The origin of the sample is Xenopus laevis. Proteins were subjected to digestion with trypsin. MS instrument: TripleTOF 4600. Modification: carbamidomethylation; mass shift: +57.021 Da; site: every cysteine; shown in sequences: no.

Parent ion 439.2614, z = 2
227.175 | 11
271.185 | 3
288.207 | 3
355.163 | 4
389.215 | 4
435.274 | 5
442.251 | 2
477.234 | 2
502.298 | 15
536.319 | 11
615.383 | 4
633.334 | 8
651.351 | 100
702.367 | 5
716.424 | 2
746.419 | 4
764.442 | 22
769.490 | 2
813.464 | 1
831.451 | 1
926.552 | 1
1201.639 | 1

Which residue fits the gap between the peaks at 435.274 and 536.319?
gap=101.045; residue=threonine (T); residue mass=101.048

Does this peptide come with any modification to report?
Negative.

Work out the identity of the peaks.
288.207 (y2+ +LR); 435.274 (y3+ +F); 536.319 (y4+ +T); 651.351 (y5+ +D); 764.442 (y6+ +L); 227.175 (b2+ +LL); 633.334 (y5-H2O+); 746.419 (y6-H2O+); 477.234 (int. LDTF)

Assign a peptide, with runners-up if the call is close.
LLDTFLR
Chance of being right: 99%

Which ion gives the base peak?
m/z 651.351 = y5+; the last 5 residues (DTFLR), charge 1+.